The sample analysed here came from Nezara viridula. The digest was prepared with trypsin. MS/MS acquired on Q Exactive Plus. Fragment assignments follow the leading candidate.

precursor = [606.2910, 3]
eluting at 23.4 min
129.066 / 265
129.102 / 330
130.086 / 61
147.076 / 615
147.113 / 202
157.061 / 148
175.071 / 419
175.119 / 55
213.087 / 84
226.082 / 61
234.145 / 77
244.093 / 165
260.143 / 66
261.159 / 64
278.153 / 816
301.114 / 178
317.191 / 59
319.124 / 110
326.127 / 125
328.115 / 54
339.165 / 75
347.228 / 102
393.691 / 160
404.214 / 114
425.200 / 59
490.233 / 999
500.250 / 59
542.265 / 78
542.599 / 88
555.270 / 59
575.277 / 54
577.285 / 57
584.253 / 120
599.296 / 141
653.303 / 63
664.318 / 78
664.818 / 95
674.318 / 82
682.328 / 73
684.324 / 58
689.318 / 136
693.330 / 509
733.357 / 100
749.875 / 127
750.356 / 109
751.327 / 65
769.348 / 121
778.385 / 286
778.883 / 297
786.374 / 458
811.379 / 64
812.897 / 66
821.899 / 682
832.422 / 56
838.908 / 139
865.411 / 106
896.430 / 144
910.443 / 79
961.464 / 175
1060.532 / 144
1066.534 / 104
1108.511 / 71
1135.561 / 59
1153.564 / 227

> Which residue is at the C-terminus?
Lysine, symbol K.

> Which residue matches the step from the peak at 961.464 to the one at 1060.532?
The peaks are 99.068 apart, matching valine (V) with residue mass 99.068.

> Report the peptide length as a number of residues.
It has 17 residues.

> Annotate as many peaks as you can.
147.11  y1
278.15  y2
490.23  y4
733.36  y6
832.42  y7
961.46  y8
1060.53  y9
599.30  y10++
664.82  y11++
693.33  y12++
749.88  y13++
778.39  y14++
821.90  y15++
865.41  y16++
175.07  b2
319.12  b4
664.32  b13++
129.10  y1-H2O
130.09  y1-NH3
260.14  y2-H2O
684.32  y12-H2O++
812.90  y15-H2O++
157.06  b2-H2O
244.09  b3-H2O
301.11  b4-H2O
147.08  a2
213.09  int. DP
326.13  int. GMH
328.12  int. DPD
778.88  y14++ 13C

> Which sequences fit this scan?
* SSSGIGMHVEVKDPDMK, probability 99%
Probably mixed in: LSDHMPSPYPNEEAAR, 3+, precursor 605.28. Ions: y1 175.12, y3 317.19, y5 575.28, b5 584.25, y6 689.32, y7 786.37